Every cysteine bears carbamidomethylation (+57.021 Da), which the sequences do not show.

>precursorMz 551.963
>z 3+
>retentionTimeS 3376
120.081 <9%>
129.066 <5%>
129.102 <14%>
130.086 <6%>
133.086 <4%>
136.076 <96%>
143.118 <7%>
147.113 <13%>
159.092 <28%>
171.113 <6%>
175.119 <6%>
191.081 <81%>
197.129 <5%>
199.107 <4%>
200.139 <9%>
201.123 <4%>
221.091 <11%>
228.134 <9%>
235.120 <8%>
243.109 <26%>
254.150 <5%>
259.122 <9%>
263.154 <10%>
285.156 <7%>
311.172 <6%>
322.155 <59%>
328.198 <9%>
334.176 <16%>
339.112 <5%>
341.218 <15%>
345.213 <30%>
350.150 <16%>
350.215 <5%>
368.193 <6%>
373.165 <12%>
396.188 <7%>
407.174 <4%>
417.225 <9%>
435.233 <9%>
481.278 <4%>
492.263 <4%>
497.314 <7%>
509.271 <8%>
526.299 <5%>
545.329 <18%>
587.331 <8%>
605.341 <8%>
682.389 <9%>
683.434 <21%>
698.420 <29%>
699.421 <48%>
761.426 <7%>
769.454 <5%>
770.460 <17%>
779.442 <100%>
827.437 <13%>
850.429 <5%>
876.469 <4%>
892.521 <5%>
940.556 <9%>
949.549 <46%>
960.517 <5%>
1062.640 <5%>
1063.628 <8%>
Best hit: YWGANLGLPHSLPTK
Probability correct: 0.99
Next best: none found
PTMs: none
Theoretical neutral mass: 1652.8675 Da
Backbone bonds with an ion: 10 of 14
Species: Sordaria macrospora
Ions assigned: 779.442 (y(7)); 136.076 (Imm-Y); 322.155 (a(2)); 949.549 (y(9)); 345.213 (y(3)); 159.092 (Imm-W); 243.109 (int(GAN)); 545.329 (y(5)); 350.150 (b(2)); 129.102 (y(1)-H2O); 147.113 (y(1)); 827.437 (prec^2); 228.134 (int(NL)); 682.389 (y(6)); 435.233 (int(LPHS)); 200.139 (int(NL-CO)); 235.120 (int(PH)); 761.426 (y(7)-H2O); 285.156 (int(NLG)); 143.118 (int(LG-CO)); 130.086 (y(1)-NH3); 171.113 (int(LG)); 129.066 (int(GA)); 892.521 (y(8)); 1062.640 (y(10)); 201.123 (int(SL)); 199.107 (int(PT)); 407.174 (b(3))

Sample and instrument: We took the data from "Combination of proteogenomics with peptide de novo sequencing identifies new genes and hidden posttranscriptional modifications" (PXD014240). The sample derives from Sordaria macrospora. Experimental condition: strain: R19027 (wild type); genotype: wild type; genome: PRJNA391581; material: mycelium; time: 7 days; medium: BMM liquid medium; method: trypsin digestion, pH 8. For digestion, trypsin was used.